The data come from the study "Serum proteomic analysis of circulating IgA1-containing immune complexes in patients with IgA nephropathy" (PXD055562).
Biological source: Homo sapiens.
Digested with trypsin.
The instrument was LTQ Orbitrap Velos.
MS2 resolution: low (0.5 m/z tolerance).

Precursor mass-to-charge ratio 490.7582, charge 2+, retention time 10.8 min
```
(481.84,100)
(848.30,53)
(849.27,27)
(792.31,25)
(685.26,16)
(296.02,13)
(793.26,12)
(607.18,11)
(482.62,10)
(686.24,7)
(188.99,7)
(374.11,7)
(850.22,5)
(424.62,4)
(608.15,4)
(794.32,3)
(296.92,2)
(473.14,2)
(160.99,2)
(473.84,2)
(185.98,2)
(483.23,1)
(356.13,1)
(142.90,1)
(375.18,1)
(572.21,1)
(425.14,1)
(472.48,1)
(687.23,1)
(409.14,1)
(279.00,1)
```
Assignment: STGKPTLYN, 99%
Modifications: none; Calculated mass: 979.4975 Da; Error: +4.5 ppm; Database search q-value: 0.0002; Source protein: Immunoglobulin mu heavy chain (P0DOX6); Residues: 555-563; Protein's organism: Homo sapiens; Neutral mass: 979.502 Da; Peptide ends: one end was not made by the enzyme
Peak labels: 481.84 -> precursor-H2O²⁺ | 848.30 -> b8 | 849.27 -> b8 iso1 | 792.31 -> y7 | 685.26 -> b7 | 296.02 -> y2 | 793.26 -> y7 iso1 | 607.18 -> y5 | 686.24 -> b7 iso1 | 188.99 -> b2 | 374.11 -> b4 | 424.62 -> b8²⁺ | 608.15 -> y5 iso1 | 160.99 -> a2 | 356.13 -> b4-H2O | 375.18 -> b4 iso1 | 572.21 -> b6 | 409.14 -> y3